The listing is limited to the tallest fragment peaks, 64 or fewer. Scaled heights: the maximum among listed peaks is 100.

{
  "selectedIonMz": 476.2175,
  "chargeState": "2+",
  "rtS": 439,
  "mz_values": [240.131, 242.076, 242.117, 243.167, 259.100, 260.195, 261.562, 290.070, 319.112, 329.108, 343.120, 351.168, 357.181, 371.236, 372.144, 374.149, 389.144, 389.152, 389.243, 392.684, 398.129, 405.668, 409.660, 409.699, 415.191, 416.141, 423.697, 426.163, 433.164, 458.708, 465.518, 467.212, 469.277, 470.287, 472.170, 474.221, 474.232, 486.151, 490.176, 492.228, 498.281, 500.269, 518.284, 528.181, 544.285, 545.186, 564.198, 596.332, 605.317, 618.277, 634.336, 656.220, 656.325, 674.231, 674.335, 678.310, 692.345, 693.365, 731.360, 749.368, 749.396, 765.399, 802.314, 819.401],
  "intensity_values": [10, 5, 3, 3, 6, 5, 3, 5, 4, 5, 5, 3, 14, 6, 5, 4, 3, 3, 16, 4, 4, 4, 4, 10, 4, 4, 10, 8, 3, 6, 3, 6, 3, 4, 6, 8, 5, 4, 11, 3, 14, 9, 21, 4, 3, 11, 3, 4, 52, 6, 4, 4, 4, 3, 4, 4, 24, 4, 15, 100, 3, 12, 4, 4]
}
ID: DSGSSEEKL (very high, 99%)
Mods: none; Theoretical neutral mass: 950.4193 Da; Matched intensity: 58%; Bonds covered: 6 of 8; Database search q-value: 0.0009; Organism: Mus musculus; Measured neutral mass: 950.420 Da; Order taken from the database: D1-S2, K8-L9
Peak annotations:
242.08	b3-H2O
243.17	y2-NH3
260.20	y2
329.11	b4-H2O
371.24	y3-H2O
389.24	y3
409.70	y8-H2O^2
416.14	b5-H2O
467.21	precursor-H2O^2
474.22	int. SEEK
500.27	y4-H2O
518.28	y4
545.19	b6-H2O
605.32	y5
674.23	b7-H2O
674.34	y6-H2O
692.35	y6
731.36	y7-H2O
749.37	y7
802.31	b8-H2O

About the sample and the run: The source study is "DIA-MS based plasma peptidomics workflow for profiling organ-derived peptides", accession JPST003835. Source organism: Mus musculus. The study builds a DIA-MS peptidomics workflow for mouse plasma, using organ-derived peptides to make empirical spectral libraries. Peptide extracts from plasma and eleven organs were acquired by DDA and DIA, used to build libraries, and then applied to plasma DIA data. Experimental condition: material: plasma; extract: endogenous peptide extract. No enzymatic digestion preceded the measurement of these peptides. The instrument was timsTOF HT.